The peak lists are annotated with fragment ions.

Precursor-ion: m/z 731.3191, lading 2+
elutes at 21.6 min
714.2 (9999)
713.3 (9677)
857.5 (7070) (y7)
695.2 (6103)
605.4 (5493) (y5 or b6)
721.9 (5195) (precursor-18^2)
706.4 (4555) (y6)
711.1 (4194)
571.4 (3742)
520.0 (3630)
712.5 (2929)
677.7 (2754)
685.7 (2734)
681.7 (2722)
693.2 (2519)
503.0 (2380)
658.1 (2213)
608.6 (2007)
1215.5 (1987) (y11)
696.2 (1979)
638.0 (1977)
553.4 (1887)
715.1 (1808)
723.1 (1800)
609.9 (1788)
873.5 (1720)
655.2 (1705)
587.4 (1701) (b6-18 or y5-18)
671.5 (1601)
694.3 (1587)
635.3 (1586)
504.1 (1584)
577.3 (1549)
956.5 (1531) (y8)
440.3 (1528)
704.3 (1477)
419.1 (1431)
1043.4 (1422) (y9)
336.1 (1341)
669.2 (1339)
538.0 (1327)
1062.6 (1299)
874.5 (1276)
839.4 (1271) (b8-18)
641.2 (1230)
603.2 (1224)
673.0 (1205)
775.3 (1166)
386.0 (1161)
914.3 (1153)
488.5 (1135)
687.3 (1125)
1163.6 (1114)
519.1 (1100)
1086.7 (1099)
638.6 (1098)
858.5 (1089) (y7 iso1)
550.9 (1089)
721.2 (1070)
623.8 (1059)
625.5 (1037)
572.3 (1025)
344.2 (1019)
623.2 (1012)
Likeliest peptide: VFGDSVC[+47.9847]TGTHYK - strong, 90%
Molecular formula: C62H92N16O23S; Calculated monoisotopic mass: 1460.6242 Da; Explained intensity: 22%; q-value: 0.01; Protein match: Ras-associating and dilute domain-containing protein (RADIL, Q96JH8); Residues: 67-79; Organism: Homo sapiens; Precursor neutral mass: 1460.624 Da; Stretches of unproven order: V1-F2, G3-D4, T8-K13

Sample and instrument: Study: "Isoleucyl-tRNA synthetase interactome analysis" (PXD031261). In terms of species, the sample is from Homo sapiens. The sample: strain: HEK293T; material: cells; extract: anti-Flag affinity purification eluate, in-gel tryptic digest. Digestion of the proteins employed trypsin. Acquisition details: instrument Orbitrap Fusion Lumos, fragmentation CID. Fragments were measured at unit resolution, so match them within 0.5 m/z.